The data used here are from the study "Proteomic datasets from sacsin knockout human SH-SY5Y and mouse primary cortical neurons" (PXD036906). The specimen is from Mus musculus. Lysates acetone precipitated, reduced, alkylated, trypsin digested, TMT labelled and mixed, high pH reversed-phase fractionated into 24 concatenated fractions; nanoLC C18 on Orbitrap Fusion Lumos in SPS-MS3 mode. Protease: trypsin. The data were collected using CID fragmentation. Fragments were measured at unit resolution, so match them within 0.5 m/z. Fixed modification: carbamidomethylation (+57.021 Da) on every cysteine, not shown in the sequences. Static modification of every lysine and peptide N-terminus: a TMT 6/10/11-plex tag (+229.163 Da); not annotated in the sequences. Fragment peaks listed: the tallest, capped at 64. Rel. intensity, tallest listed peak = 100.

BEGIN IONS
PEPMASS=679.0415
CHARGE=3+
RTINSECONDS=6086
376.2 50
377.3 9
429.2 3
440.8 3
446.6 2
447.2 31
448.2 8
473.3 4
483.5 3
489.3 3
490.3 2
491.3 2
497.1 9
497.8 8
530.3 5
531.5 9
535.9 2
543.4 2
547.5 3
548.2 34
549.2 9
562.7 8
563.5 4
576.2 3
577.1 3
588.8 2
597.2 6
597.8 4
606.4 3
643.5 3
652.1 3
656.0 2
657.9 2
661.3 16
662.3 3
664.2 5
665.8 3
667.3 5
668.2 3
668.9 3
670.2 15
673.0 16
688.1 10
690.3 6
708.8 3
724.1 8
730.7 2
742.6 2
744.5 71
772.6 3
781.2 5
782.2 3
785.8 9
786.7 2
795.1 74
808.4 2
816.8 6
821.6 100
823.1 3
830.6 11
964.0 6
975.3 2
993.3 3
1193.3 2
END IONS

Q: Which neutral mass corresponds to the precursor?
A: Computed: 2034.103 Da. Method: (m/z − 1.00728) × 3.

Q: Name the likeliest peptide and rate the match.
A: FFNQNIMSYITAK
P(correct): 99%

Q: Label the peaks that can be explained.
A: [(376.2, "y1"), (429.2, "y2-H2O"), (447.2, "y2"), (448.2, "y2 M+1"), (497.1, "b6^2"), (530.3, "y3-H2O"), (548.2, "y3"), (549.2, "y3 M+1"), (562.7, "b7^2"), (606.4, "b8^2"), (661.3, "y4"), (662.3, "y4 M+1"), (673.0, "precursor-H2O^3"), (688.1, "b9^2"), (744.5, "b10^2"), (785.8, "b11-H2O^2"), (795.1, "b11^2"), (821.6, "b12-H2O^2"), (830.6, "b12^2")]

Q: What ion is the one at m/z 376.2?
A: At m/z 376.2 the ion is y1, which denotes the last residue (K), charge 1+.

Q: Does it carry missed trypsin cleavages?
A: Missed sites: 0.